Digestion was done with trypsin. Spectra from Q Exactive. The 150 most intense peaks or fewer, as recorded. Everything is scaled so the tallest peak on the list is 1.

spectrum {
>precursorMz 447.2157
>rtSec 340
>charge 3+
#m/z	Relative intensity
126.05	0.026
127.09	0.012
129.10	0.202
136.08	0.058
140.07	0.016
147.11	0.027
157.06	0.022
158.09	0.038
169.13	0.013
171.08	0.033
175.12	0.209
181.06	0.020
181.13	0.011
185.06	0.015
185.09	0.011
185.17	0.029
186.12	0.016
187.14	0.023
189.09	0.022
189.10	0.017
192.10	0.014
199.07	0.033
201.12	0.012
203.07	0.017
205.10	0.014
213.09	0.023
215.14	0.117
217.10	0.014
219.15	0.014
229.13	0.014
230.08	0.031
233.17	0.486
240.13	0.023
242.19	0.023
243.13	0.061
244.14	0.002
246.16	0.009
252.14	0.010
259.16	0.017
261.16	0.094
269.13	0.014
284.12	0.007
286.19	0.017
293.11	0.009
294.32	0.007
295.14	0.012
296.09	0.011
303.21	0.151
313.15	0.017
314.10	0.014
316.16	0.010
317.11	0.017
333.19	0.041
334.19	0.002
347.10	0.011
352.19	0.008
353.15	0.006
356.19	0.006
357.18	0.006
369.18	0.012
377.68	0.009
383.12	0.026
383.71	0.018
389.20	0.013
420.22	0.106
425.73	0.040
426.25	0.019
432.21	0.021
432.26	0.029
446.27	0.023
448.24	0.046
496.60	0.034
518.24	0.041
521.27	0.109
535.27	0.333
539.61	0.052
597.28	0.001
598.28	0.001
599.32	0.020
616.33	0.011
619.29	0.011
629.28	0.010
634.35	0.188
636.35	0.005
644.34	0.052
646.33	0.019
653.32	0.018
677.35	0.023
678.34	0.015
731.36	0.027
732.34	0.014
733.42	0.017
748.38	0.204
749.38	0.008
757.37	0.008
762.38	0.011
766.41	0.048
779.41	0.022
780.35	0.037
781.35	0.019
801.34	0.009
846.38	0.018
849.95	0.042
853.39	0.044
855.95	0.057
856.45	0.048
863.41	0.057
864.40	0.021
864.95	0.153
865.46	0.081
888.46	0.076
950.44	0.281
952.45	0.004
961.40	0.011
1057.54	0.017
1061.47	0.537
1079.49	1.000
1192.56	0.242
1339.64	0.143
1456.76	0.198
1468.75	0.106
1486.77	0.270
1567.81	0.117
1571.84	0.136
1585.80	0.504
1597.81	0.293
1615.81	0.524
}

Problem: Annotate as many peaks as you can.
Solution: 175.12 -> y1+ +R, 303.21 -> y2+ +K, 432.26 -> y3+ +E, 535.27 -> y4+ +C, 748.38 -> y6+ +NV, 863.41 -> y7+ +D, 432.21 -> y7++, 950.44 -> y8+ +S, 1079.49 -> y9+ +E, 1192.56 -> y10+ +I, 261.16 -> b2+ +FI, 158.09 -> y1-NH3+, 286.19 -> y2-NH3+, 518.24 -> y4-NH3+, 616.33 -> y5-H2O+, 731.36 -> y6-NH3+, 846.38 -> y7-NH3+, 1061.47 -> y9-H2O+, 233.17 -> a2+, 1339.64 -> precursor+, 185.06 -> internal SD-H2O, 203.07 -> internal SD, 215.14 -> internal IE-CO, 230.08 -> internal DN, 243.13 -> internal IE, 317.11 -> internal SDN, 244.14 -> internal IE isotope, 749.38 -> y6+ isotope

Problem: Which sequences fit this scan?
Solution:
  FIESDNVCEKR, 0.99

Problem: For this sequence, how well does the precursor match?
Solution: The calculated m/z is 447.2152, so the error is +1.1 ppm.

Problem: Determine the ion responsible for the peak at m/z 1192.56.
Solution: The peak at m/z 1192.56 comes from y10+, that is, the last 10 residues (IESDNVCEKR), charge 1+.

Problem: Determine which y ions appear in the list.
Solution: y1, y2, y3, y4, y6, y7, y8, y9 and y10.